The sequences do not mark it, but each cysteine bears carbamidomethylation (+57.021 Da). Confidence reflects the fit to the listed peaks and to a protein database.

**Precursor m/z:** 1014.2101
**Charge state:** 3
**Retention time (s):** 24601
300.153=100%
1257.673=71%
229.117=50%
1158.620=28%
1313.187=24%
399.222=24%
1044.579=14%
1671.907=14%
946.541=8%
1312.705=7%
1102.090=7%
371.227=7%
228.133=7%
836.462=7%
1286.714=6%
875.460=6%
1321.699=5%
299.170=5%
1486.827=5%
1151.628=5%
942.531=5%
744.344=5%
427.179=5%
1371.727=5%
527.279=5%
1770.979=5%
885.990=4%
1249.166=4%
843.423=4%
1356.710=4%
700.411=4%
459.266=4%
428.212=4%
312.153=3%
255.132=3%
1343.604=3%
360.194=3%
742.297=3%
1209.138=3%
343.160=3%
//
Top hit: DLAVQPDVDGFLVGGASLKPDFVQIVNAR (prob. 99%)
Molecular formula: C137H218N36O42
Calculated mass: 3039.6029 Da
Mass error: +1.8 ppm
Share of listed intensity explained: 89%
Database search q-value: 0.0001
Source protein: Triosephosphate isomerase (TRIADDRAFT_38509, B3SCI7)
Protein positions: 219-247
Measured neutral mass: 3039.608 Da
Order not shown by the fragments: D1-L2, G10-F11, G14-A16, S17-L18, P20-D21, F22-V23, Q24-I25, N27-R29
What each peak is:
- b3, 300.15
- y24^2+, 1257.67
- b2, 229.12
- y10, 1158.62
- y25-NH3^2+, 1313.19
- b4, 399.22
- y20^2+, 1044.58
- y16, 1671.91
- y8, 946.54
- y21^2+, 1102.09
- a4, 371.23
- internal VQ, 228.13
- y16^2+, 836.46
- y11, 1286.71
- y25^2+, 1321.70
- internal AVQ, 299.17
- y13, 1486.83
- y22^2+, 1151.63
- y18^2+, 942.53
- internal PDVD, 427.18
- b5, 527.28
- y17, 1770.98
- y17^2+, 885.99
- y6, 700.41
- y4, 459.27
- internal PDV, 312.15
- y3, 360.19
- y23^2+, 1209.14

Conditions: Origin (species): Trichoplax sp. H2. Experimental condition: material: whole animals. Proteolysis: trypsin. MS/MS on Q Exactive, fragmentation by HCD.